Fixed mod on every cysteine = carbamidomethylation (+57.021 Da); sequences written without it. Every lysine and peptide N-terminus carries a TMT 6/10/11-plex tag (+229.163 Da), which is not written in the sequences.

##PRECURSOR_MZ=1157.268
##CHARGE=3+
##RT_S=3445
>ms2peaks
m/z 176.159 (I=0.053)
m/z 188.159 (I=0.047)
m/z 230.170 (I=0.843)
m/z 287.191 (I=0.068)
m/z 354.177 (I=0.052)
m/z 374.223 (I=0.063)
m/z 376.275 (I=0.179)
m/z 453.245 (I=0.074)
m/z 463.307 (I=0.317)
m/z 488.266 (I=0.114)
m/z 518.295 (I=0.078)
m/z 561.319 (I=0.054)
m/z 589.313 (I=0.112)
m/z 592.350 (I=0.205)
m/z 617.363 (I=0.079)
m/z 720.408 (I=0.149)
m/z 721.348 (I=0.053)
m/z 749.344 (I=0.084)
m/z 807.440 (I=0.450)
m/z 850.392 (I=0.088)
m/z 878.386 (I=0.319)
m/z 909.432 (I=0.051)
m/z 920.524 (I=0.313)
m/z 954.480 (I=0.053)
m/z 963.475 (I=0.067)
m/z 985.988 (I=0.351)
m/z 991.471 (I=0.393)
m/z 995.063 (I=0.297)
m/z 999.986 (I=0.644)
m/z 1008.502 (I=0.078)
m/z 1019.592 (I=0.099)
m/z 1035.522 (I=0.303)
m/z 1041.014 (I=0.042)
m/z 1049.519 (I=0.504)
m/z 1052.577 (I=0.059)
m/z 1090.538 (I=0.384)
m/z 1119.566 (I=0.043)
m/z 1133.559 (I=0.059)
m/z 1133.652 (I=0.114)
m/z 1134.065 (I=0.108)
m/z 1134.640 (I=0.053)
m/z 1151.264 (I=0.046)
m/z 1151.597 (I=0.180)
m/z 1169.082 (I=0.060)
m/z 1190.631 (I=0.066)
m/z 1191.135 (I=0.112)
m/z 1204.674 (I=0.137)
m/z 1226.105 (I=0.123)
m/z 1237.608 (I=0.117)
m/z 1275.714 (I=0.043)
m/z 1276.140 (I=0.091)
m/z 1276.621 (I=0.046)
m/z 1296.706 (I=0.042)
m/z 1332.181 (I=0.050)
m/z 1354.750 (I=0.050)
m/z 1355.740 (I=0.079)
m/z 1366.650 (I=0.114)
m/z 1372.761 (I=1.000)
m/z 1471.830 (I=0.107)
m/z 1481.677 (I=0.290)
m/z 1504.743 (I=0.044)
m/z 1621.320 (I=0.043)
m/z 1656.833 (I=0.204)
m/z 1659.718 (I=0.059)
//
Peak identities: y1 at 376.275, y2 at 463.307, y3 at 592.350, y4 at 720.408, y5 at 807.440, y6 at 920.524, y7 at 1019.592, y9 at 1204.674, y10 at 1275.714, y11 at 1372.761, y12 at 1471.830, y14++ at 995.063, y15++ at 1052.577, y17++ at 1190.631, y19++ at 1296.706, b1 at 287.191, b2 at 374.223, b3 at 488.266, b4 at 589.313, b5 at 749.344, b6 at 878.386, b7 at 991.471, b8 at 1090.538, b9 at 1237.608, b10 at 1366.650, b11 at 1481.677, b13++ at 999.986, b14++ at 1049.519, b16++ at 1133.559, b17++ at 1169.082, b18++ at 1226.105, b20++ at 1332.181, y11-H2O at 1354.750, y11-NH3 at 1355.740, b14-NH3++ at 1041.014, a4 at 561.319, a5 at 721.348, a6 at 850.392, a7 at 963.475, parent-H2O+++ at 1151.264, parent-NH3+++ at 1151.597, internal PAAN at 354.177, internal PAANV at 453.245, internal CK at 518.295, internal CKV at 617.363, whole tag at 230.170, b16++ isotope at 1134.065, y17++ isotope at 1191.135
Candidate sequences:
1. GSNTCELVFEDCKVPAANVLSQESK - 0.99
Mods: only the fixed ones
Molecular formula: C140[13C]12H248N35[15N]3O49S2
Share of listed intensity explained: 85%
Cleavages seen: 23 of 24
From protein: Isovaleryl-CoA dehydrogenase, mitochondrial (Ivd, Q9JHI5)
Species: Mus musculus
Measured neutral mass: 3468.782 Da

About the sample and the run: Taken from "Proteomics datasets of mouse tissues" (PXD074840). Origin (species): Mus musculus. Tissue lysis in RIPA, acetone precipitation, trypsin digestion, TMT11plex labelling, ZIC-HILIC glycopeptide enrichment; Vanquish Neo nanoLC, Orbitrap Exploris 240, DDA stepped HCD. The sample: strain: C57BL/6N; sex: male and female mixed in TMT set. Proteolysis was carried out with trypsin. Mass spectrometer Orbitrap Exploris 240, fragmentation HCD.